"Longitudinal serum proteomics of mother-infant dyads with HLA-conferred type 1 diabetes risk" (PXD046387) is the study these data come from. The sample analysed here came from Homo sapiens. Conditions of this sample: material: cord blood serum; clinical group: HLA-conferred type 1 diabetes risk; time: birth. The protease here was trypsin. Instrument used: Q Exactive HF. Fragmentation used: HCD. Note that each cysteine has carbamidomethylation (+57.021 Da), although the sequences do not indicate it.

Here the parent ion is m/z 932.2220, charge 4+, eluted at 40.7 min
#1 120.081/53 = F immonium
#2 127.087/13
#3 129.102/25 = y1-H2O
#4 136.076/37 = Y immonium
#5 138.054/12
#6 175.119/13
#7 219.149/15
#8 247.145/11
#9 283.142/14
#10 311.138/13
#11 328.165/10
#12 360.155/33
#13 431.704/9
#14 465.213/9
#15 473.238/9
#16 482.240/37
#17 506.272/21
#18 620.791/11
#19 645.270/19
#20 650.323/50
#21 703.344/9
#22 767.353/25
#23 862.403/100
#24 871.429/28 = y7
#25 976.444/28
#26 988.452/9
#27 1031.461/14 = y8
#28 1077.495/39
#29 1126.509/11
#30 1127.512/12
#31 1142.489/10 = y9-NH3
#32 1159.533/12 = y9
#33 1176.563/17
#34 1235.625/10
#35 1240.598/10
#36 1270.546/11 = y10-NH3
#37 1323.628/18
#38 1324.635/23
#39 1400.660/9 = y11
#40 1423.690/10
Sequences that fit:
#1 FK(fo)DLGEENFKALVLIAFAQYLQQCPFEDHVK, probability 0.25
#2 FKDLGEENFK(fo)ALVLIAFAQYLQQCPFEDHVK, probability 0.05
#3 (fo)-FKDLGEENFKALVLIAFAQYLQQCPFEDHVK, probability 0.05
Precursor neutral mass: 3724.859 Da